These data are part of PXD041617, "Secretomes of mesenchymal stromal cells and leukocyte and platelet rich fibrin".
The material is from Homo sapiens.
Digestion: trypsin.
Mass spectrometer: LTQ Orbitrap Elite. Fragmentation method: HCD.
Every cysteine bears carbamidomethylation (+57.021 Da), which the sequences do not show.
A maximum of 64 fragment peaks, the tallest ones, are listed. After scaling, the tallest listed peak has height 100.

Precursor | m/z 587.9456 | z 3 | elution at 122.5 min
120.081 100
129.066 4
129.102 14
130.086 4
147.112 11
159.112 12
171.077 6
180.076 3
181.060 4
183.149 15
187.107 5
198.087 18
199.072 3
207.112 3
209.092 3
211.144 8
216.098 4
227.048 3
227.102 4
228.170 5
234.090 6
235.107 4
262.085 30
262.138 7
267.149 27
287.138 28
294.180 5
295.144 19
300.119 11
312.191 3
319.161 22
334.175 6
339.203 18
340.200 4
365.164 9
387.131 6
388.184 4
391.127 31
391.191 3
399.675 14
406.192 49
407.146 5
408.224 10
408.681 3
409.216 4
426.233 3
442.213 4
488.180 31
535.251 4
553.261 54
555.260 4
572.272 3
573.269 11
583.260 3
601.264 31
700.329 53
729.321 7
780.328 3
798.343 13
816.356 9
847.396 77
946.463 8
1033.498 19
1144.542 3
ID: TCEPIQSVFFFSGDK (confidence 99%)
PTMs: only the fixed ones
Formula: C80H116N18O25S
Precursor error: +4.0 ppm
Intensity explained: 84%
Bond coverage: 13 of 14
Taxon: Homo sapiens
Precursor neutral mass: 1760.815 Da
Peptide ends: one end was not made by the enzyme
Residues the ladder does not order: T1-C2
Peak assignments: 120.08 immonium F; 129.10 y1-H2O; 130.09 y1-NH3; 147.11 y1; 159.11 int SV-CO; 183.15 int PI-CO; 187.11 int SV; 198.09 int QS-H2O; 207.11 int FS-CO; 209.09 int EP-H2O; 211.14 int PI; 216.10 int QS; 227.10 int EP; 234.09 a2; 235.11 int FS; 262.09 b2; 262.14 y2; 267.15 int FF-CO; 295.14 int FF; 319.16 y3; 334.18 int SVF; 339.20 int PIQ; 387.13 int CEP; 388.18 y4-H2O; 391.13 b3; 406.19 y4; 426.23 int PIQS; 442.21 int FFF; 488.18 b4; 535.25 y5-H2O; 553.26 y5; 572.27 y10-H2O++; 573.27 a5; 601.26 b5; 700.33 y6; 729.32 b6; 798.34 b7-H2O; 816.36 b7; 847.40 y7; 946.46 y8; 1033.50 y9